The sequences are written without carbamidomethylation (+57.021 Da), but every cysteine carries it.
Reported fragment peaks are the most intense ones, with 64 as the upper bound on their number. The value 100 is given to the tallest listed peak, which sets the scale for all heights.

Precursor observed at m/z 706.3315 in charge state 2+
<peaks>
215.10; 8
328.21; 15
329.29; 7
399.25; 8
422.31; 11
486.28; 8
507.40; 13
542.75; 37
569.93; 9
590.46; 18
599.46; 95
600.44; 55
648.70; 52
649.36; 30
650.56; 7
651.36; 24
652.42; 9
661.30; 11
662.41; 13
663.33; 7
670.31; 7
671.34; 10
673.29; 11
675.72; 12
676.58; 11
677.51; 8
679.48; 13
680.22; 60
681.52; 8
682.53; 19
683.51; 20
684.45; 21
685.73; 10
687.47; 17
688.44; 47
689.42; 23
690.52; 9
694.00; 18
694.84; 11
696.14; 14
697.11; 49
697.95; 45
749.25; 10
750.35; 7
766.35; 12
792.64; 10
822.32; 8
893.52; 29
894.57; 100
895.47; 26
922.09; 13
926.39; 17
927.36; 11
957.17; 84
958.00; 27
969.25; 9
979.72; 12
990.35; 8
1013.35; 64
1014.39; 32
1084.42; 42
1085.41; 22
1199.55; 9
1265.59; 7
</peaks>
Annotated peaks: 215.10 is b2, 328.21 is b3, 399.25 is b4, 422.31 is y3, 486.28 is b5, 507.40 is y8++, 542.75 is y9++, 599.46 is y10++, 648.70 is y11++, 651.36 is y5, 652.42 is y5 isotope, 697.11 is prec-H2O++, 749.25 is y6-NH3, 766.35 is y6, 926.39 is y7, 927.36 is y7 isotope, 990.35 is b9, 1013.35 is y8, 1014.39 is y8 isotope, 1084.42 is y9, 1085.41 is y9 isotope, 1265.59 is b11
Candidate: DVLASCDNDKFK
Match confidence: confident, 99%
Other possibilities: none in contention
Modifications: only the fixed ones
Elemental formula: C59H94N16O22S
Theoretical neutral mass: 1410.6449 Da
Explained intensity: 39%
Bonds covered: 9 of 11
Precursor neutral mass: 1410.648 Da
Order taken from the database: N8-D9, K10-F11

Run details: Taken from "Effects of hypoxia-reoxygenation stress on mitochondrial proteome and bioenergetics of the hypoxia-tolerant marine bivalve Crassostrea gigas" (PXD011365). The sample derives from Magallana gigas. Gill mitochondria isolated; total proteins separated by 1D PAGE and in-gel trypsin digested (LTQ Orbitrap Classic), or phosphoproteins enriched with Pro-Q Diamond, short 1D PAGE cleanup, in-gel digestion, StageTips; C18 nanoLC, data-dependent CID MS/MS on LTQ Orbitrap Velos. Sample details: material: gill mitochondria; extract: phosphoprotein-enriched mitochondrial proteins. The digesting enzyme was trypsin. MS2 fragmentation method: CID. Expect fragment mass errors of up to 0.5 m/z.